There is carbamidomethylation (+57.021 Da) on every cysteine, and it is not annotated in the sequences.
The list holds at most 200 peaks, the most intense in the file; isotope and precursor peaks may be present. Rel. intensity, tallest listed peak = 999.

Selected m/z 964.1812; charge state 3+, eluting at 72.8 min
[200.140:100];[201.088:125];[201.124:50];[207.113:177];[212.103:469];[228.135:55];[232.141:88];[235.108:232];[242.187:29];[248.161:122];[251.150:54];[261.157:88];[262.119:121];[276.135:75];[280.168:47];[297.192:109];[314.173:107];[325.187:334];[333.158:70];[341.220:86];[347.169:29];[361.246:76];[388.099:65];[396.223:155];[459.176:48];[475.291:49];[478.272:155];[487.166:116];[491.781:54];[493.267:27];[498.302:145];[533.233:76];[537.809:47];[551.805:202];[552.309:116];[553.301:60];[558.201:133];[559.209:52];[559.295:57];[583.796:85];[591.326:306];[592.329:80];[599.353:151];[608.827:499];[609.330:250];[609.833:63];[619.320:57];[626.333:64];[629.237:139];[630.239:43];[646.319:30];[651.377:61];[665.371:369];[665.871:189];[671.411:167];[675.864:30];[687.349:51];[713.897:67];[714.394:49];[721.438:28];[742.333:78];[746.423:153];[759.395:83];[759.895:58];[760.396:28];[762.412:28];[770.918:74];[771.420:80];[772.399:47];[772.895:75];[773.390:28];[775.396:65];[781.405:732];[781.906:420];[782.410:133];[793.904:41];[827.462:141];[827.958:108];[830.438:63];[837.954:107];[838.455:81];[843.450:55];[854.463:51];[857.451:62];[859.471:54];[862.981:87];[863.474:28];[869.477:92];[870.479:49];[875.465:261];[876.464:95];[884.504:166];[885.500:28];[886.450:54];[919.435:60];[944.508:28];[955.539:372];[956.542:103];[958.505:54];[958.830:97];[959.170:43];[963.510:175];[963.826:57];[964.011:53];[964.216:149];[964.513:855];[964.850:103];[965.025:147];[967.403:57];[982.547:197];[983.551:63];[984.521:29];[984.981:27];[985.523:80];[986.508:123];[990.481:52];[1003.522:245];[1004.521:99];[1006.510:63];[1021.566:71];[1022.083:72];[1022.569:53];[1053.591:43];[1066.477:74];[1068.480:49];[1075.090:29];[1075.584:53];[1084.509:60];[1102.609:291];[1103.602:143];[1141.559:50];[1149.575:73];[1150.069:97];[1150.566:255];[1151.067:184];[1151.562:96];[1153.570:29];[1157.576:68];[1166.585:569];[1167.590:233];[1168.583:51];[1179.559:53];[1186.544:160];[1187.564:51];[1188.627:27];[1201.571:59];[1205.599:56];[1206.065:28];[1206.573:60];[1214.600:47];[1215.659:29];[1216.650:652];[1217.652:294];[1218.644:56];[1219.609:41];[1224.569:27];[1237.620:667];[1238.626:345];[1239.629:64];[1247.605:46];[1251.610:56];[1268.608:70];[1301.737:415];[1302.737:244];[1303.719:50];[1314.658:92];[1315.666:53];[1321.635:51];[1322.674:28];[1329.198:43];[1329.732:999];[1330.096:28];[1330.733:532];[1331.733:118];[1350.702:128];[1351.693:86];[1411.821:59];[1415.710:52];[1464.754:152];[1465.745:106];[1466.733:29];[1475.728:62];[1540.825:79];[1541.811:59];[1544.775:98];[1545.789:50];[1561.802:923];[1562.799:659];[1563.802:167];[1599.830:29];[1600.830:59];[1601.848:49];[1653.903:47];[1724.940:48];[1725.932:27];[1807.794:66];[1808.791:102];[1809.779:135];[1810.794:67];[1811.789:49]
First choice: YALSRPPVAFNLPNIAYQEFTHLTK (firm, 99%)
Matched intensity: 66%; Bond coverage: 18 of 24; Source protein: Basement membrane-specific heparan sulfate proteoglycan core protein (PSYICH_LOCUS13547, A0A9P0D2X8); Protein positions: 2968-2992; Protein's organism: Psylliodes chrysocephalus; Measured neutral mass: 2889.522 Da; Residues the ladder does not order: Y1-A2, L3-R5, P6-V8, T24-K25
Annotated peaks:
| m/z | ion |
|---|---|
| 200.140 | int(NL-CO) |
| 201.124 | int(LS) |
| 207.113 | a2 |
| 212.103 | int(PN) |
| 228.135 | int(NL) |
| 235.108 | b2 |
| 248.161 | y2 |
| 251.150 | int(HL) |
| 262.119 | int(FN) |
| 325.187 | int(NLP) |
| 333.158 | int(AFN) |
| 361.246 | y3 |
| 396.223 | int(PNIA) |
| 478.272 | b9++ |
| 498.302 | y4 |
| 551.805 | b10++ |
| 552.309 | b10++ 13C |
| 583.796 | y9++ |
| 591.326 | b5 |
| 592.329 | b5 13C |
| 599.353 | y5 |
| 608.827 | b11++ |
| 609.330 | b11++ 13C |
| 609.833 | b11++ 13C2 |
| 619.320 | y10++ |
| 626.333 | int(PPVAFN) |
| 665.371 | b12++ |
| 665.871 | b12++ 13C |
| 675.864 | y11++ |
| 687.349 | int(PNIAYQ) |
| 713.897 | b13++ |
| 714.394 | b13++ 13C |
| 746.423 | y6 |
| 762.412 | b14-NH3++ |
| 770.918 | b14++ |
| 771.420 | b14++ 13C |
| 772.399 | y13-H2O++ |
| 772.895 | y13-NH3++ |
| 773.390 | y13-NH3++ 13C |
| 781.405 | y13++ |
| 781.906 | y13++ 13C |
| 782.410 | y13++ 13C2 |
| 827.462 | b15++ |
| 827.958 | b15++ 13C |
| 837.954 | y14++ |
| 838.455 | y14++ 13C |
| 854.463 | b16-NH3++ |
| 857.451 | y7-H2O |
| 862.981 | b16++ |
| 875.465 | y7 |
| 876.464 | y7 13C |
| 884.504 | b8 |
| 885.500 | b8 13C |
| 886.450 | y15-NH3++ |
| 944.508 | b17++ |
| 955.539 | b9 |
| 956.542 | b9 13C |
| 958.505 | prec-NH3+++ |
| 1003.522 | y8 |
| 1004.521 | y8 13C |
| 1102.609 | b10 |
| 1166.585 | y9 |
| 1167.590 | y9 13C |
| 1216.650 | b11 |
| 1217.652 | b11 13C |
| 1219.609 | y10-H2O |
| 1237.620 | y10 |
| 1238.626 | y10 13C |
| 1239.629 | y10 13C2 |
| 1301.737 | a12 |
| 1302.737 | a12 13C |
| 1329.732 | b12 |
| 1330.733 | b12 13C |
| 1331.733 | b12 13C2 |
| 1350.702 | y11 |
| 1464.754 | y12 |
| 1465.745 | y12 13C |
| 1540.825 | b14 |
| 1544.775 | y13-NH3 |
| 1545.789 | y13-NH3 13C |
| 1561.802 | y13 |
| 1562.799 | y13 13C |
| 1563.802 | y13 13C2 |
| 1653.903 | b15 |
| 1724.940 | b16 |
| 1725.932 | b16 13C |

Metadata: The sample originates from Psylliodes chrysocephalus. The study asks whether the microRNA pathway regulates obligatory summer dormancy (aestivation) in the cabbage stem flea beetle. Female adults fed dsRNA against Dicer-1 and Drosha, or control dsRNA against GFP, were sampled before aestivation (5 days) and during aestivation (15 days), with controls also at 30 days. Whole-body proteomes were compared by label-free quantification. Conditions of this sample: material: whole body, adult females (pool of 4). The digesting enzyme was trypsin. MS/MS on Q Exactive, fragmentation by HCD.